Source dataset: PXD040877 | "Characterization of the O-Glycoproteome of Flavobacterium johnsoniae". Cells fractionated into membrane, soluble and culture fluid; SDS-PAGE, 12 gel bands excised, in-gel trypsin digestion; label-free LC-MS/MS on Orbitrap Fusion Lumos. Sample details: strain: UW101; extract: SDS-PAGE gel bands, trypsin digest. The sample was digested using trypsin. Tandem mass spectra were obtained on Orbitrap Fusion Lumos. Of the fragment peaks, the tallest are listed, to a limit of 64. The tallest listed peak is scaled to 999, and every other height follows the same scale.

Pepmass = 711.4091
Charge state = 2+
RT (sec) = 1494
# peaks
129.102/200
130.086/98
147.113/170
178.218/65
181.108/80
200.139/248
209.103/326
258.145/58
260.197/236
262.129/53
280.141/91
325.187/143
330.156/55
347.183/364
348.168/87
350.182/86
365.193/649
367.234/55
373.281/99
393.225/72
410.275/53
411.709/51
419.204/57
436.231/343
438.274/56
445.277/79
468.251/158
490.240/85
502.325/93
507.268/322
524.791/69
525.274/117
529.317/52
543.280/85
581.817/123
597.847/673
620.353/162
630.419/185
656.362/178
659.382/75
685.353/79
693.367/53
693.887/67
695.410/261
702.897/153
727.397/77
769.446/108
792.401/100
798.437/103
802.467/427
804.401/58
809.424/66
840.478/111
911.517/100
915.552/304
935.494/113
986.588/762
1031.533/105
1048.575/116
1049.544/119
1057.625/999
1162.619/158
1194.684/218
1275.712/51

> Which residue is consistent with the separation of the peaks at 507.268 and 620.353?
The difference is 113.085, which corresponds to leucine or isoleucine (L/I), residue mass 113.084.

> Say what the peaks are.
- 147.113: y1 +K
- 260.197: y2 +L
- 373.281: y3 +I
- 502.325: y4 +E
- 630.419: y5 +K
- 802.467: y7 +GD
- 915.552: y8 +I
- 986.588: y9 +A
- 1057.625: y10 +A
- 529.317: y10^2+
- 1194.684: y11 +H
- 597.847: y11^2+
- 365.193: b3 +NLH
- 436.231: b4 +A
- 507.268: b5 +A
- 620.353: b6 +I
- 792.401: b8 +GD
- 1049.544: b10 +KE
- 525.274: b10^2+
- 1162.619: b11 +I
- 581.817: b11^2+
- 1275.712: b12 +L
- 129.102: y1-H2O
- 130.086: y1-NH3
- 393.225: y7-NH3^2+
- 347.183: b3-H2O
- 348.168: b3-NH3
- 419.204: b4-NH3
- 490.240: b5-NH3
- 1031.533: b10-H2O
- 200.139: a2
- 702.897: precursor-NH3^2+
- 181.108: int HA-CO
- 209.103: int HA
- 258.145: int KE
- 280.141: int HAA

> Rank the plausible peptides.
NLHAAIGDKEILK
Match probability: 99%

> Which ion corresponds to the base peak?
At m/z 1057.625 the ion is y10, which denotes the last 10 residues (AAIGDKEILK), charge 1+.

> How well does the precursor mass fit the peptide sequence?
The calculated m/z equals 711.4092; accordingly, the error equals -0.1 ppm.